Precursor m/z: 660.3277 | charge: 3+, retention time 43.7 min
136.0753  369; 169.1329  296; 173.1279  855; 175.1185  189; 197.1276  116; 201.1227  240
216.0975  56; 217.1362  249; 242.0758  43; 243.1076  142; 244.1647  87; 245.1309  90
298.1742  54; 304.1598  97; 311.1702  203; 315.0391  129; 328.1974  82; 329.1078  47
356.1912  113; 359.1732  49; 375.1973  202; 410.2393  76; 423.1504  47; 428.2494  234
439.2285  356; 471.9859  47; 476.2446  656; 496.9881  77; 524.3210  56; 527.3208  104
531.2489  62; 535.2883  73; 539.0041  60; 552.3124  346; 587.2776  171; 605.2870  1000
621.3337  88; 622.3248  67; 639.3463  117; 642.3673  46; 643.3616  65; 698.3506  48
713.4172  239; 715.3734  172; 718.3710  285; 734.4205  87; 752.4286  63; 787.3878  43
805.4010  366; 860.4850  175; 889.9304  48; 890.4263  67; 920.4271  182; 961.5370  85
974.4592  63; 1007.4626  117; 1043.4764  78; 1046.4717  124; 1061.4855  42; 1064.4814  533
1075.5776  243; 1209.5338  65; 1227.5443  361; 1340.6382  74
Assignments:
175.1185	y1
304.1598	y2
375.1973	y3
476.2446	y4
605.2870	y5
718.3710	y6
805.4010	y7
920.4271	y8
1007.4626	y9
1064.4814	y10
1227.5443	y11
1340.6382	y12
889.9304	y16²⁺
201.1227	b2
298.1742	b3
639.3463	b6
752.4286	b7
587.2776	y5-H2O
787.3878	y7-H2O
1046.4717	y10-H2O
1209.5338	y11-H2O
621.3337	b6-H2O
734.4205	b7-H2O
173.1279	a2
169.1329	int(PV-CO)
197.1276	int(PV)
243.1076	int(NQ)
311.1702	int(PVN)
356.1912	int(NQL)
423.1504	int(YGSD)
439.2285	int(PVNQ)
552.3124	int(PVNQL)
715.3734	int(PVNQLY)
136.0753	immonium Y
890.4263	y16²⁺ isotope
Rank 1: SLPVNQLYGSDSLETAER, very strong
Calculated mass: 1977.9643 Da
Organism: Homo sapiens
Precursor neutral mass: 1977.961 Da
Order taken from the database: S1-L2, V4-Q6

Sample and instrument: Source species: Homo sapiens. Precursors were fragmented using HCD.